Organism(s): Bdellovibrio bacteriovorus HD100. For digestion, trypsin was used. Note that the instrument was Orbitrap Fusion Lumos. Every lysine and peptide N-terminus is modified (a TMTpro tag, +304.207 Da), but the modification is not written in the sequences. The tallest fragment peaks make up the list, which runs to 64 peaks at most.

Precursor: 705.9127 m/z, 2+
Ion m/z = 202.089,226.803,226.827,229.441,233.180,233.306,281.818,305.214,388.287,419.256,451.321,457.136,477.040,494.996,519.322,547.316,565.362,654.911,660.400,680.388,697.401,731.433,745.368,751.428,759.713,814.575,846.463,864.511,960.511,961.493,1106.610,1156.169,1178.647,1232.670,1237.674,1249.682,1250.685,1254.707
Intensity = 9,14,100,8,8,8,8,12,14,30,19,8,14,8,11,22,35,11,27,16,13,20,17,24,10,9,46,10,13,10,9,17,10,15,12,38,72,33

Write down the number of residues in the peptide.
7 residues.

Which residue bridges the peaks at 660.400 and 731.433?
The interval measures 71.033 and matches alanine (A), residue mass 71.037.

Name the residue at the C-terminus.
That is lysine (K).

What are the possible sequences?
NQLADNK
Confidence: 99%

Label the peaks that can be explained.
451.321	y1
565.362	y2
680.388	y3
751.428	y4
864.511	y5
419.256	b1
547.316	b2
660.400	b3
731.433	b4
846.463	b5
960.511	b6
519.322	a2
697.401	precursor-NH3^2
305.214	cleaved tag